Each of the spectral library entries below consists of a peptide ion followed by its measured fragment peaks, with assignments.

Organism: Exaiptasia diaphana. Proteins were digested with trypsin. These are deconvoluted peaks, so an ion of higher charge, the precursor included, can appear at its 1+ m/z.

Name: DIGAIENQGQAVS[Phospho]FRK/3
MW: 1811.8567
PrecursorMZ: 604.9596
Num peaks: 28
112.050 1
156.102 2
183.113 2
201.123 54 a2
229.118 10 b2
242.150 2 IGA internal
286.140 8 b3
357.177 6 b4
450.281 1 y3
519.303 3 y4-98
596.268 1
607.785 1 y10^2
617.283 2 y4
618.371 3 y5-98
689.408 6 y6-98
734.893 1
874.494 7 y8-98
972.463 2 y8
1002.552 2 y9-98
1116.590 11 y10-98
1227.625 7
1245.633 17 y11-98
1358.718 20 y12-98
1429.748 5 y13-98
1456.699 3 y12
1469.755 12
1486.776 100 y14-98
1584.754 12 y14
Estimated confidence: firm, 99%